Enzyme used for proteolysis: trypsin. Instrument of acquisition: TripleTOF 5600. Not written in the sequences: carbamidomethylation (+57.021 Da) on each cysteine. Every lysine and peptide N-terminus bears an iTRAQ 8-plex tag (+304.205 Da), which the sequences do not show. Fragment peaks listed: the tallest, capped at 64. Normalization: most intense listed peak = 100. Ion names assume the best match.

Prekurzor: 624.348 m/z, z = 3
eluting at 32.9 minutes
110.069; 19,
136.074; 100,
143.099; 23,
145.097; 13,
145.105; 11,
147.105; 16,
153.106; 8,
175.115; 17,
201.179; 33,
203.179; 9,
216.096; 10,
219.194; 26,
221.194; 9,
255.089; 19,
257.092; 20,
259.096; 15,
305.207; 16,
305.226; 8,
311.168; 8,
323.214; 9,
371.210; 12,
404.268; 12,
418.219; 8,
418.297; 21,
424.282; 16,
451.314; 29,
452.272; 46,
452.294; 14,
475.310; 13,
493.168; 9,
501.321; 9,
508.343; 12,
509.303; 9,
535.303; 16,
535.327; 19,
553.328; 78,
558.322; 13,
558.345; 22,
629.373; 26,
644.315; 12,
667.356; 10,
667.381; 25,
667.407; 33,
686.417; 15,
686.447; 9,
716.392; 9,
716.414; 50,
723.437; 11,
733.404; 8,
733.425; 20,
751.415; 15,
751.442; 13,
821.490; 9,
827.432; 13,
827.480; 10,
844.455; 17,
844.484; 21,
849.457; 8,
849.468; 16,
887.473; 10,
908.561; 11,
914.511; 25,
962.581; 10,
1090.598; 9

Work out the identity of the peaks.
[(501.321, "y4"), (558.345, "y5"), (629.373, "y6"), (716.414, "y7"), (844.455, "y8"), (452.272, "b1"), (553.328, "b2"), (751.442, "b4"), (914.511, "b5"), (371.210, "y3-17"), (827.432, "y8-17"), (535.327, "b2-18"), (733.425, "b4-18"), (424.282, "a1"), (723.437, "a4"), (136.074, "immonium Y")]

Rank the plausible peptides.
FTPTYLQSAGLNVR - secure

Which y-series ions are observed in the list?
y4, y5, y6, y7 and y8.